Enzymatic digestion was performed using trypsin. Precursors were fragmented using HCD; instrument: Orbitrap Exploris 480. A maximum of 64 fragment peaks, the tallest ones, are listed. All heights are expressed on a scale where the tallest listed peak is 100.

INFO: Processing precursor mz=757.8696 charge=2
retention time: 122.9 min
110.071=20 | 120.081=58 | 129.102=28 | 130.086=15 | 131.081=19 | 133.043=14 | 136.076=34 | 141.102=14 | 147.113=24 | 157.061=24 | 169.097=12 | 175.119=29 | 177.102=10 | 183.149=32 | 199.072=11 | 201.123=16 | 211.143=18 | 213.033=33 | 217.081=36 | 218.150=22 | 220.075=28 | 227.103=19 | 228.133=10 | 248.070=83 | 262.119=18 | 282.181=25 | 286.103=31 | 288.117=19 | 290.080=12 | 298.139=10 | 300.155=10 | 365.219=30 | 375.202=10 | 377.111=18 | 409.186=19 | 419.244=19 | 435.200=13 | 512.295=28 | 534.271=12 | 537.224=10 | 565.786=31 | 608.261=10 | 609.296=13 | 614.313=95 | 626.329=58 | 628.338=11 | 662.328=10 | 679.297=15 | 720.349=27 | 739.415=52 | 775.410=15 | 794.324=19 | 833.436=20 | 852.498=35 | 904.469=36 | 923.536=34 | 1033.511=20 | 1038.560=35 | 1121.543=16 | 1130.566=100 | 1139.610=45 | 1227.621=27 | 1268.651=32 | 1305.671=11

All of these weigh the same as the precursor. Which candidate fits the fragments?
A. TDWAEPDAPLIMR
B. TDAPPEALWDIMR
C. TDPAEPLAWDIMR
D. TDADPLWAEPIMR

B; TDAPPEALWDIMR.

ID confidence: near certain
Matched peaks:
y1 175.119
b2-H2O 199.072
b2 217.081
b3 288.117
PEA internal 298.139
y3 419.244
y4 534.271
y9^2 565.786
y10^2 614.313
y5 720.349
y6 833.436
y7 904.469
y8 1033.511
y9 1130.566
y10 1227.621